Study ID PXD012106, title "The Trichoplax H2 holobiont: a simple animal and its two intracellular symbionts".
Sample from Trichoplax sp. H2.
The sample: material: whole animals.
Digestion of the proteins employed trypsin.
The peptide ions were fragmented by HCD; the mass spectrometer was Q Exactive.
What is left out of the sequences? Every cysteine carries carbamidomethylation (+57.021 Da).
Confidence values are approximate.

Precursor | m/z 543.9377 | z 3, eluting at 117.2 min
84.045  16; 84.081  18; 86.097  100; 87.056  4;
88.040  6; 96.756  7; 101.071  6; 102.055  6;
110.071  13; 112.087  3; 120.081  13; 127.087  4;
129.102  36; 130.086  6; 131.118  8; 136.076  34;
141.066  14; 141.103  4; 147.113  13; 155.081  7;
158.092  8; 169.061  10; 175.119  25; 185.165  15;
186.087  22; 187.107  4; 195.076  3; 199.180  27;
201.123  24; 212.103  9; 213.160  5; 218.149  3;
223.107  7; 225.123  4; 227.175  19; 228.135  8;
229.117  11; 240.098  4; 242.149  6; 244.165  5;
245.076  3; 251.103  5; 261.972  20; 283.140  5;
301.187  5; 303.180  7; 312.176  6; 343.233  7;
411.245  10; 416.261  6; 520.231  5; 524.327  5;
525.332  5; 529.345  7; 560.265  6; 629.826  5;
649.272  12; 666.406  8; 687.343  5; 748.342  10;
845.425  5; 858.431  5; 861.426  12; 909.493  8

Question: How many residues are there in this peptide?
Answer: Length: 14 residues.

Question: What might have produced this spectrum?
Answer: ANADSYVNEHLIQR
Assignment confidence: almost certain, 99%

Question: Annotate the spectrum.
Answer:
* 84.045 = imm. E-H2O
* 86.097 = imm. L/I
* 87.056 = imm. N
* 88.040 = imm. D
* 101.071 = imm. Q
* 102.055 = imm. E
* 110.071 = imm. H
* 112.087 = imm. R-NH3
* 136.076 = imm. Y
* 158.092 = a2+
* 169.061 = b2-NH3+
* 175.119 = y1+
* 186.087 = b2+
* 240.098 = b3-NH3+
* 303.180 = y2+
* 416.261 = y3+
* 529.345 = y4+
* 629.826 = y10++
* 666.406 = y5+
* 687.343 = y11++
* 909.493 = y7+

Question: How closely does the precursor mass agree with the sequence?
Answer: The calculated value is m/z 543.9375, and the resulting error is +0.4 ppm.

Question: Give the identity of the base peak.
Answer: The peak at m/z 86.097 comes from imm. L/I, that is, the immonium ion of leucine or isoleucine.

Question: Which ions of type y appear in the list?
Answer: y1, y2, y3, y4, y5, y7, y10 and y11.

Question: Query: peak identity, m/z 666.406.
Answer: m/z 666.406 is due to y5+, that is, the last 5 residues (HLIQR), charge 1+.